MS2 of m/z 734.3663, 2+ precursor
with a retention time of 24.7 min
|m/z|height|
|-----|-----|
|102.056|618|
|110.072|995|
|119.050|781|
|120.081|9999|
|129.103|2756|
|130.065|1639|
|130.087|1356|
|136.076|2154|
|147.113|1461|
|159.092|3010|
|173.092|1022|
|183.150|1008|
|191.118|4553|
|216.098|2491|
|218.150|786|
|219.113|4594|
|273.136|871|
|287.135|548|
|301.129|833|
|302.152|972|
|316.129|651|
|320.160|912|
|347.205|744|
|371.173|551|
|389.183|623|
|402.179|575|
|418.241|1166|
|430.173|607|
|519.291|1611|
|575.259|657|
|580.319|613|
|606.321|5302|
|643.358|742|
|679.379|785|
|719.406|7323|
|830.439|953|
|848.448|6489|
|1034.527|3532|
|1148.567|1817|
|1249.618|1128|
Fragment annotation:
347.205  y(3)+ +RAT
418.241  y(4)+ +A
519.291  y(5)+ +T
606.321  y(6)+ +S
719.406  y(7)+ +L
848.448  y(8)+ +E
1034.527  y(9)+ +W
1148.567  y(10)+ +N
1249.618  y(11)+ +T
219.113  b(2)+ +FA
320.160  b(3)+ +T
102.056  y(1)-H2O+
173.092  y(2)-H2O+
830.439  y(8)-H2O+
302.152  b(3)-H2O+
191.118  a(2)+
216.098  int. TN
273.136  int. NW-CO
287.135  int. ATN
301.129  int. NW
316.129  int. WE
402.179  int. TNW
430.173  int. NWE
120.081  F immonium
159.092  W immonium
Leading candidate: FATNWELSTARAT
P(correct): 0.99
Alternatives: nothing close
PTMs: none | Chemical formula: C65H98N18O21 | Precursor error: +1.8 ppm | Bond coverage: 9 of 12 | Protein: OmpA-like domain-containing protein (NITMOv2_2507, A0A0K2GD97) | Residues: 441-453 | Protein's organism: Nitrospira moscoviensis | Neutral mass: 1466.718 Da | Specificity: one end was not made by the enzyme

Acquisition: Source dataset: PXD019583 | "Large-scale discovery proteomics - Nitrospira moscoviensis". Derived from Nitrospira moscoviensis. Digestion of the proteins employed trypsin. Spectra were acquired on Q Exactive.